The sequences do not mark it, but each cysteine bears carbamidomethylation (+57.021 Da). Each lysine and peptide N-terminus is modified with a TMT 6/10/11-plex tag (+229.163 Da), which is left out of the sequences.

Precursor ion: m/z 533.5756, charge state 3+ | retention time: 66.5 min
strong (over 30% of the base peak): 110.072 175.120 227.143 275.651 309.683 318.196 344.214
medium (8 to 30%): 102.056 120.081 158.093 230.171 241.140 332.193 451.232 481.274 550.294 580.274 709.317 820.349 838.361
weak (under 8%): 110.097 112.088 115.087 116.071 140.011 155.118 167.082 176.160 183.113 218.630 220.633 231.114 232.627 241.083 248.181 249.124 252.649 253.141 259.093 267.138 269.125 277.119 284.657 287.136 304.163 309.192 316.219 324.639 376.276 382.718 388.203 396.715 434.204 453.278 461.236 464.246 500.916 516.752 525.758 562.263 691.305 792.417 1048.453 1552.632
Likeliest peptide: NHS[Phospho]LEEEFER
Confidence: 99%
Formula: C62[13C]4H101N17[15N]O26P
Theoretical neutral mass: 1597.6977 Da
Explained intensity: 62%
Backbone bonds with an ion: 9 of 9
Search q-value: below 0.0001
Taxon: Mus musculus
Peak assignments: 110.072 Imm-H, 275.651 b3-H3PO4(2+), 175.120 y1, 344.214 b1, 120.081 Imm-F, 709.317 y5, 838.361 y6, 102.056 Imm-E, 241.140 b2(2+), 230.171 tag ion, 451.232 y3, 580.274 y4, 481.274 b2, 820.349 y6-H2O, 550.294 b3-H3PO4, 158.093 y1-NH3, 332.193 b4-H3PO4(2+), 396.715 b5-H3PO4(2+), 453.278 a2, 324.639 b3(2+), 461.236 b6-H3PO4(2+), 287.136 y2-NH3, 691.305 y5-H2O, 249.124 int(EF-CO), 232.627 b2-NH3(2+), 316.219 a1, 259.093 int(EE), 112.088 Imm-R-NH3, 525.758 b7-H3PO4(2+), 562.263 y4-H2O, 277.119 int(EF), 241.083 int(EE-H2O), 304.163 y2, 434.204 y3-NH3, 464.246 b2-NH3, 500.916 precursor-H3PO4(3+), 792.417 b5-H3PO4

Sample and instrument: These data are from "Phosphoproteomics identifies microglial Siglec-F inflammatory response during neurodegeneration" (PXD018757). Organism of origin: Mus musculus. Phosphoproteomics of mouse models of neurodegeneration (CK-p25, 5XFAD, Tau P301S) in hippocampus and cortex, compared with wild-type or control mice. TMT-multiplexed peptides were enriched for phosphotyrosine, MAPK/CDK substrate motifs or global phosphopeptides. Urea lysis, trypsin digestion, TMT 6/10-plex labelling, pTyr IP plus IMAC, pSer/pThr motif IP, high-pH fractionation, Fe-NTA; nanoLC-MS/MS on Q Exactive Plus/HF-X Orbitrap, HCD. Recorded for this sample: method: TMT labelled, phosphopeptide enrichment, LC-MS/MS. For digestion, trypsin was used. Fragment ions were generated by HCD.